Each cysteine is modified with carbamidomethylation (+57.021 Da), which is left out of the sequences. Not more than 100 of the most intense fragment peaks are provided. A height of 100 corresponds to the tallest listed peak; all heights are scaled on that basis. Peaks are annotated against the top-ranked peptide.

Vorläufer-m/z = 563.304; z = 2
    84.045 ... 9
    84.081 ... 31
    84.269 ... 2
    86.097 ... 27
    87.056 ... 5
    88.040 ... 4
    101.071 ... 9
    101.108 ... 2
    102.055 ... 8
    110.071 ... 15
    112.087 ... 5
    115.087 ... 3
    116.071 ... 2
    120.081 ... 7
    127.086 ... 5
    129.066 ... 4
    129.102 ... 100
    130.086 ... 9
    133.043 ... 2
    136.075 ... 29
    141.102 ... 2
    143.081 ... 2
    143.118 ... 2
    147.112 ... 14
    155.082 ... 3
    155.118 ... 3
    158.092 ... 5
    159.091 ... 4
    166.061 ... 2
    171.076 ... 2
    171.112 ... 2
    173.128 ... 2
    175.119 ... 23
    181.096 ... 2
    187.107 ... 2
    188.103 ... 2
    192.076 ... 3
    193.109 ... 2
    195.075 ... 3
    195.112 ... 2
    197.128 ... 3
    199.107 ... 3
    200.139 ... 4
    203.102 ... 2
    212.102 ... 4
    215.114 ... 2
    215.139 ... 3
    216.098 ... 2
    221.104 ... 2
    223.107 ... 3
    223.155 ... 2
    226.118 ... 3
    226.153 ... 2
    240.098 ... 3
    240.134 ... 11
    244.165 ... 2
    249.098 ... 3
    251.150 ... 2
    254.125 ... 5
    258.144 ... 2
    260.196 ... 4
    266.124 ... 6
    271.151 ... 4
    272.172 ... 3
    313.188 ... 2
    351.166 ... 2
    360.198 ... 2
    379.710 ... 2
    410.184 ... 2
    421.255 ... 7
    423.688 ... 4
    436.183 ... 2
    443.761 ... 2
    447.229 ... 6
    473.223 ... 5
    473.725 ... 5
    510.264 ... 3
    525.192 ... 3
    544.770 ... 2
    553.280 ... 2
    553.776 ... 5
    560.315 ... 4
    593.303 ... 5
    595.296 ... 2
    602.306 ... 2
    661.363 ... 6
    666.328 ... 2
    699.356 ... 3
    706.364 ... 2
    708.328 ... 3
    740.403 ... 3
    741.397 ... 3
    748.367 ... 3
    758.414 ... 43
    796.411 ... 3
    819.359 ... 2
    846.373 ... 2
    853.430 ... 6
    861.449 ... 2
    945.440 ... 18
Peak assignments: 175.119 [y1 +R], 360.198 [y3 +GQ], 447.229 [y4 +S], 560.315 [y5 +L], 661.363 [y6 +T], 758.414 [y7 +P], 379.710 [y7++], 443.761 [y8++ +K], 240.098 [b2 +(pyro)-QQ], 158.092 [y1-NH3], 740.403 [y7-H2O], 741.397 [y7-NH3], 351.166 [b3-NH3], 84.045 [a1], 212.102 [a2], 240.134 [int(LSG-H2O)], 258.144 [int(LSG)], 84.081 [imm(K-NH3)], 86.097 [imm(L/I)], 101.071 [imm(Q)], 101.108 [imm(K)], 112.087 [imm(R-NH3)]
Putative IDs:
1) (pyro)-QQKPTLSGQR 0.99
Chemical formula: C47H80N16O16
Explained intensity: 34%
Bond coverage: 7 of 9
Taxon: Homo sapiens
Order taken from the database: Q1-Q2, G8-Q9

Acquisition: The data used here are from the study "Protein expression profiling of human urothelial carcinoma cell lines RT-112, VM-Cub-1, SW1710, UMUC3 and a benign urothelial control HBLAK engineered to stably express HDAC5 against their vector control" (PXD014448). Sample from Homo sapiens. Experimental condition: strain: UM-UC-3; material: cultured cells; genotype: HDAC5 overexpression (lentiviral); health: urothelial carcinoma; medium: DMEM GlutaMAX with 10% fetal calf serum. Digestion was done with trypsin. Instrument: Q Exactive (fragmentation by HCD).